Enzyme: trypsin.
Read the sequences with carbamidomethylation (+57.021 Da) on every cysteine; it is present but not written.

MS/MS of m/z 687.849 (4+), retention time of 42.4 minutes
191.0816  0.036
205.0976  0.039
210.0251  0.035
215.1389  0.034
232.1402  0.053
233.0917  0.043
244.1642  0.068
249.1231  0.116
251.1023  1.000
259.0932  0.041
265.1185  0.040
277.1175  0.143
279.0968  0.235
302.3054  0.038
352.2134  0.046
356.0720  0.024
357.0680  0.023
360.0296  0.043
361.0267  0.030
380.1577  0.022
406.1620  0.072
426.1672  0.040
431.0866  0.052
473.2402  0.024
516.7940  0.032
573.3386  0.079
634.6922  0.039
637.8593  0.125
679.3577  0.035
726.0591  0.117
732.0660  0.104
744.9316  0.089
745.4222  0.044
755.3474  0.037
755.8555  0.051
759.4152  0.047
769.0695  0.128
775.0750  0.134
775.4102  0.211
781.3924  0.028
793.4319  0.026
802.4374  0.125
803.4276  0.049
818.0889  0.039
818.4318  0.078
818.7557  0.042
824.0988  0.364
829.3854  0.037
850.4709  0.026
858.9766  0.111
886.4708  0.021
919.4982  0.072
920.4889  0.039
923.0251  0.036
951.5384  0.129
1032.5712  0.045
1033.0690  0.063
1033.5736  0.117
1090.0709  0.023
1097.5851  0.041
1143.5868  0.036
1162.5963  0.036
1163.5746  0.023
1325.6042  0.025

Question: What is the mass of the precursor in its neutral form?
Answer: 2747.367 Da; that is (m/z − 1.00728) times 4.

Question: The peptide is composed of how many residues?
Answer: Length: 23 residues.

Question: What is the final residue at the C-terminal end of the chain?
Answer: Lysine, K.

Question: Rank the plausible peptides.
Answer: DYFEEYGKIDTIEIITDRQSGKK (99%)

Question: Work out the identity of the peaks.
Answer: TI internal = 215.1389; FE-CO internal = 249.1231; a2+ = 251.1023; EE internal = 259.0932; FE internal = 277.1175; b2+ = 279.0968; y6++ = 352.2134; FEE internal = 406.1620; b3+ = 426.1672; y9++ = 516.7940; y10++ = 573.3386; y17+++ = 634.6922; y11++ = 637.8593; y19+++ = 732.0660; y13++ = 744.9316; y20+++ = 775.0750; y20+++ M+1 = 775.4102; y14-H2O++ = 793.4319; y14++ = 802.4374; y21+++ = 824.0988; y15-NH3++ = 850.4709; y15++ = 858.9766; y8+ = 919.4982; y16++ = 923.0251; y17++ = 951.5384; y9+ = 1032.5712; y18++ = 1033.0690; y18++ M+1 = 1033.5736; y19++ = 1097.5851

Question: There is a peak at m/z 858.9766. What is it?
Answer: Ion: y15++. m/z: 858.9766. Corresponds to the last 15 residues (IDTIEIITDRQSGKK), charge 2+.